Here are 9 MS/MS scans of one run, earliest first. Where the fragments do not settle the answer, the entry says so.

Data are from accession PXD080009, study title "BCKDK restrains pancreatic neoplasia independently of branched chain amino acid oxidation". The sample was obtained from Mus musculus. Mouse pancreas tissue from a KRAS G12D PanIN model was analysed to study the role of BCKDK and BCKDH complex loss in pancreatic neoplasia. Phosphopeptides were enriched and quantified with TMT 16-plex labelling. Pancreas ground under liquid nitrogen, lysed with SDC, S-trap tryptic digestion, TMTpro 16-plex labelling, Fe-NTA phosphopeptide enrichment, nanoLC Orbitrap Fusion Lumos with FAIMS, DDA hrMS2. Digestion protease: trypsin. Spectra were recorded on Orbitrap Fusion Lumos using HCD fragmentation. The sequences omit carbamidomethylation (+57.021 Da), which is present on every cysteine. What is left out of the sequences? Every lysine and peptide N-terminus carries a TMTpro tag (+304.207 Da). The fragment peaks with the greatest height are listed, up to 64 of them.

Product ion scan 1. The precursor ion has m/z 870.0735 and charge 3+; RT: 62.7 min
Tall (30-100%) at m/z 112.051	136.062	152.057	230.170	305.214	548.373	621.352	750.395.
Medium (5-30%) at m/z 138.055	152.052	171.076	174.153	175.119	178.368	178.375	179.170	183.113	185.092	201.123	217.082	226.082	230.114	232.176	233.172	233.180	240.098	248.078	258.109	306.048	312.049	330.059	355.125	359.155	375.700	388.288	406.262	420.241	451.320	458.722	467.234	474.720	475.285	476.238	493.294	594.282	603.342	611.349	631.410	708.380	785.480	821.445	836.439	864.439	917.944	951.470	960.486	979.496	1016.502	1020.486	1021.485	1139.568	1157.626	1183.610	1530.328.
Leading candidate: TSQENSSTTS(ph)PARNSLTQEVS
Match confidence: 60%
Runners-up: TSQENSSTTSPARNS(ph)LTQEVS (10%); TSQENSSTT(ph)SPARNSLTQEVS (5%); TSQENSS(ph)TTSPARNSLTQEVS (5%)
The doubt is over which residue is modified.
Organism: Mus musculus
Identified fragments under the best match: cleaved tag at 305.214 | internal TQE at 359.155 | b1 at 406.262 | b2-H2O at 475.285 | b2 at 493.294 | b3-H2O at 603.342 | b3 at 621.352 | b4 at 750.395 | a5 at 836.439 | b5 at 864.439 | b15-H3PO4++ at 917.944 | b6 at 951.470 | y9-NH3 at 1016.502 | b7-H2O at 1020.486 | b7-NH3 at 1021.485 | y11-H2O at 1183.610

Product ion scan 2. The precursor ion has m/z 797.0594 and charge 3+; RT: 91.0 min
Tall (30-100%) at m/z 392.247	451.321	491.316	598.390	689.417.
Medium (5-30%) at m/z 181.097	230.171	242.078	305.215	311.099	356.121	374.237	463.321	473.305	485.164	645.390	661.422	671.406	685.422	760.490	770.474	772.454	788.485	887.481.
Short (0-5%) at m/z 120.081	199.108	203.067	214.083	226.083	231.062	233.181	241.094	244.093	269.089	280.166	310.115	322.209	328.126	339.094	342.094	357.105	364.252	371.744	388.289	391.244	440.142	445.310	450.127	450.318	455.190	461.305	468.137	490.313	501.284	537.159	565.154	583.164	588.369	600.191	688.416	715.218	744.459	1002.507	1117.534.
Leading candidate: no peptide assigned

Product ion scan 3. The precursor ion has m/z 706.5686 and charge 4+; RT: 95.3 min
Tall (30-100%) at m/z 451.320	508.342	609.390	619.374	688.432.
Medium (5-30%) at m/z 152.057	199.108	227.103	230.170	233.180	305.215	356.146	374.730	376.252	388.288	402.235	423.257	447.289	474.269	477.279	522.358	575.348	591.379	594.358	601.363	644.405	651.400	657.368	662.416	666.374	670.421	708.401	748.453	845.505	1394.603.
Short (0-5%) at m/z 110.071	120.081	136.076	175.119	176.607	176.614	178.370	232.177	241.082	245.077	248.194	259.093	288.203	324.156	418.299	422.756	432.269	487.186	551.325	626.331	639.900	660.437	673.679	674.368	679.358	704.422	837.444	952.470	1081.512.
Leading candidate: AAFNEDEDS(ph)EPEEMPPEAK
Match confidence: 99%
Formula: C105[13C]14H182N23[15N]4O47PS; Organism: Mus musculus
Identified fragments: immonium F at 120.081 | cleaved tag at 305.215 | internal PPE at 324.156 | internal EPE at 356.146 | y4++ at 374.730 | b1 at 376.252 | y5++ at 423.257 | b2 at 447.289 | y1 at 451.320 | internal PEEM at 487.186 | y2 at 522.358 | b3 at 594.358 | y3 at 651.400 | b4 at 708.401 | y4 at 748.453 | b5 at 837.444 | y5 at 845.505 | b6 at 952.470 | b7 at 1081.512 | b10-H3PO4 at 1394.603

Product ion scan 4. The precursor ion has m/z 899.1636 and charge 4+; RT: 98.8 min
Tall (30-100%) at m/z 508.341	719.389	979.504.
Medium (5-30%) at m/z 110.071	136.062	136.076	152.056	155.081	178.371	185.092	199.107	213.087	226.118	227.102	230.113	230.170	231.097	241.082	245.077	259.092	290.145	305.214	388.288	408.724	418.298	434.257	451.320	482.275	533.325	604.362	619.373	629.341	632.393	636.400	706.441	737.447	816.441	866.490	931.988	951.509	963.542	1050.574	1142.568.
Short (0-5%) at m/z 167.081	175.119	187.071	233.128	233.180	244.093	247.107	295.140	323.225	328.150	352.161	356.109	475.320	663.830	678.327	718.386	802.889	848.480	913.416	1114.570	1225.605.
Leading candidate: LGEDPYYTENGGGQGYSSGPGAS(ph)PETQGK at M+2
Match confidence: 55%
Runners-up: LGEDPYYTENGGGQGYS(ph)SGPGASPETQGK at M+2 (15%); LGEDPYYTENGGGQGYSS(ph)GPGASPETQGK at M+2 (10%); LGEDPYYTEN(deam)GGGQGY(ph)SSGPGASPETQGK at M+1 (10%)
Organism: Mus musculus
Identified fragments under the best match: immonium Y at 136.076 | internal GP at 155.081 | internal DP-CO at 185.092 | internal GE at 187.071 | internal PE-CO at 199.107 | internal DP at 213.087 | internal PGA at 226.118 | internal PE at 227.102 | internal TQ at 230.113 | internal TE at 231.097 | internal EN at 244.093 | internal ED at 245.077 | cleaved tag at 305.214 | internal PET at 328.150 | b1 at 418.298 | y1 at 451.320 | b2 at 475.320 | y6++ at 482.275 | y2 at 508.341 | b3 at 604.362 | y3-NH3 at 619.373 | y10-H3PO4++ at 629.341 | y3 at 636.400 | y10++ at 678.327 | b4 at 719.389 | y4 at 737.447 | b5 at 816.441 | y5-H2O at 848.480 | y5 at 866.490 | a6 at 951.509 | y6 at 963.542 | b6 at 979.504 | a7 at 1114.570 | b7 at 1142.568 | b8-H2O at 1225.605

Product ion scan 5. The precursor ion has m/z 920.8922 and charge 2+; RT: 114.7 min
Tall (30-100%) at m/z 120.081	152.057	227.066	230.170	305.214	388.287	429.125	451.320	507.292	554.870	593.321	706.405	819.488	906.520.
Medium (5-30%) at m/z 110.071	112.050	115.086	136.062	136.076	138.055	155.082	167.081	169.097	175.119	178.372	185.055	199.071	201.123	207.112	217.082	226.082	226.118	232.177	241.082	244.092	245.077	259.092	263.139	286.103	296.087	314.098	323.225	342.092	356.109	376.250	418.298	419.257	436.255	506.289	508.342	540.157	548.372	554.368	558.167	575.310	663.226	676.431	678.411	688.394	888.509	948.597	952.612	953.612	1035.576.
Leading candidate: NSSLLSFDS(ph)EDEN
Match confidence: 95%
Formula: C67[13C]7H115N16[15N]2O34P
Identified fragments: immonium F at 120.081 | y2-H2O at 244.092 | y2-NH3 at 245.077 | cleaved tag at 305.214 | b1 at 419.257 | b2 at 506.289 | b3-H2O at 575.310 | b3 at 593.321 | a4 at 678.411 | b4-H2O at 688.394 | b4 at 706.405 | b5 at 819.488 | b6-H2O at 888.509 | b6 at 906.520 | b7-H2O at 1035.576

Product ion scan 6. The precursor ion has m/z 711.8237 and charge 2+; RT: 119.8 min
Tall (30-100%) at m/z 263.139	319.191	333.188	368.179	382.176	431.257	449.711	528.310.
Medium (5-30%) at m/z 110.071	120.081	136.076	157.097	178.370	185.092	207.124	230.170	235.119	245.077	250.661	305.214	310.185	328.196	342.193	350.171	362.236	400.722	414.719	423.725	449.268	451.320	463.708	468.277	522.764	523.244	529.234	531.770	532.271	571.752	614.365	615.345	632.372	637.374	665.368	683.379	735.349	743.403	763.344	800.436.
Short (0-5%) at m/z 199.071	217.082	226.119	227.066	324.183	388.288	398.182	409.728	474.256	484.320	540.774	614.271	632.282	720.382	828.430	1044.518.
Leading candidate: GS(ph)PHYFSPF
Match confidence: 99%
Formula: C59[13C]7H89N12[15N]2O19P; Organism: Mus musculus
Identified fragments: immonium H at 110.071 | immonium F at 120.081 | immonium Y at 136.076 | internal SP-CO at 157.097 | internal SP at 185.092 | internal PH-CO at 207.124 | internal PH at 235.119 | y2 at 263.139 | cleaved tag at 305.214 | b4-H3PO4++ at 333.188 | y3 at 350.171 | b1 at 362.236 | b4++ at 382.176 | internal PHY at 398.182 | b5-H3PO4++ at 414.719 | b2-H3PO4 at 431.257 | b5++ at 463.708 | b3-H3PO4 at 528.310 | b2 at 529.234 | b7-H3PO4++ at 531.770 | b7-H3PO4++ M+1 at 532.271 | b7-H2O++ at 571.752 | internal PHYFS at 632.282 | b4-H3PO4 at 665.368 | a4 at 735.349 | b4 at 763.344 | b5-H3PO4 at 828.430

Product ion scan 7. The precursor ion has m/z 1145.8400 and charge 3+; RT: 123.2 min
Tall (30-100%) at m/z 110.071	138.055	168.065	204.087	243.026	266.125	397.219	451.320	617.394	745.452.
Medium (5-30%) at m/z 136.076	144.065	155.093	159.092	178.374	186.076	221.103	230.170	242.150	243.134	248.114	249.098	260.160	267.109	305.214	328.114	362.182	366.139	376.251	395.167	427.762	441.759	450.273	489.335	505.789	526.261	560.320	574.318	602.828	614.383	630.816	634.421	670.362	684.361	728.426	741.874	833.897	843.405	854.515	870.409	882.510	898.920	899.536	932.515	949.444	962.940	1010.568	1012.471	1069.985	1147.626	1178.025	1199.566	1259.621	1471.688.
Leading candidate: ALQQHQHGYDS(ph)DEEVDSELGTWEHQL
Match confidence: 99%
Formula: C138[13C]7H213N38[15N]2O55P; Organism: Mus musculus
Identified fragments: immonium H at 110.071 | immonium Y at 136.076 | immonium W at 159.092 | y2-H2O at 242.150 | y2-NH3 at 243.134 | internal EH-H2O at 249.098 | y2 at 260.160 | internal QH at 266.125 | internal EH at 267.109 | cleaved tag at 305.214 | b1 at 376.251 | internal EHQ at 395.167 | y3 at 397.219 | b5++ at 441.759 | b2 at 489.335 | b6++ at 505.789 | y4 at 526.261 | b7++ at 574.318 | b8++ at 602.828 | b3 at 617.394 | b9++ at 684.361 | b4-NH3 at 728.426 | b10++ at 741.874 | b4 at 745.452 | b12-H3PO4++ at 833.897 | a5 at 854.515 | y7 at 870.409 | b5 at 882.510 | b14-H3PO4++ at 962.940 | b6 at 1010.568 | b15-H3PO4++ at 1012.471 | b16-H3PO4++ at 1069.985 | b7 at 1147.626 | b18-H3PO4++ at 1178.025 | y10 at 1199.566

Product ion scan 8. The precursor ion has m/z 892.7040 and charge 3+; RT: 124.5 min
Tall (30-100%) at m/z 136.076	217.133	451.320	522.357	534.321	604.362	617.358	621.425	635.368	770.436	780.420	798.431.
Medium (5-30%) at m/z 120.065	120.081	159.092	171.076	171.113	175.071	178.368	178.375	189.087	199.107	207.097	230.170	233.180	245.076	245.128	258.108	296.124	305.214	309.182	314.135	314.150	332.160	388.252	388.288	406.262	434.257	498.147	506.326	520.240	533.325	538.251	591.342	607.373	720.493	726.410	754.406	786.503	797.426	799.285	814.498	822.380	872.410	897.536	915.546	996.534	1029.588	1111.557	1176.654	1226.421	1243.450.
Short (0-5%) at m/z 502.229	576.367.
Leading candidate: TQTYPTDWSDDES(ph)NNPFSST
Match confidence: 50%
Runners-up: TQTYPTDWS(ph)DDESNNPFSST (40%)
The doubt is over which residue is modified.
Organism: Mus musculus
Identified fragments under the best match: y1 at 120.065 | immonium F at 120.081 | immonium Y at 136.076 | immonium W at 159.092 | internal PT-CO at 171.113 | internal SS at 175.071 | y2-H2O at 189.087 | internal PT at 199.107 | y2 at 207.097 | internal PF-CO at 217.133 | internal DE at 245.076 | internal PF at 245.128 | internal PTD-H2O at 296.124 | cleaved tag at 305.214 | internal PTD at 314.135 | internal PFS-H2O at 314.150 | internal PFS at 332.160 | b1 at 406.262 | a2 at 506.326 | y5-H2O at 520.240 | b2 at 534.321 | y5 at 538.251 | a3 at 607.373 | b3-H2O at 617.358 | b3 at 635.368 | a4 at 770.436 | b4-H2O at 780.420 | b4 at 798.431 | b6 at 996.534 | b7 at 1111.557

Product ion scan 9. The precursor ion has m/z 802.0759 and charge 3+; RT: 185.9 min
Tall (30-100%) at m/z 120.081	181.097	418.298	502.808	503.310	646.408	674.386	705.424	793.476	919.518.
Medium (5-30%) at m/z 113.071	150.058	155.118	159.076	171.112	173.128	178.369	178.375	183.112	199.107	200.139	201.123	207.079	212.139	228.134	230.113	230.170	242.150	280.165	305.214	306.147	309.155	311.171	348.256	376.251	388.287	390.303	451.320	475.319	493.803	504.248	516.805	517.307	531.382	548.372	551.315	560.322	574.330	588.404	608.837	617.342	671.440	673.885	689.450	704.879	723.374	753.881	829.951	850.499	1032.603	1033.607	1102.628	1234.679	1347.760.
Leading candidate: LLDFGS(ph)LSNLQVTQPTVGM
Match confidence: 95%
Formula: C97[13C]7H172N23[15N]2O35PS; Organism: Mus musculus
Identified fragments: immonium F at 120.081 | y1 at 150.058 | y2 at 207.079 | cleaved tag at 305.214 | y3 at 306.147 | a1 at 390.303 | b1 at 418.298 | y5 at 504.248 | b2 at 531.382 | b3 at 646.408 | b4 at 793.476 | b5 at 850.499 | b6-H3PO4 at 919.518 | b7-H3PO4 at 1032.603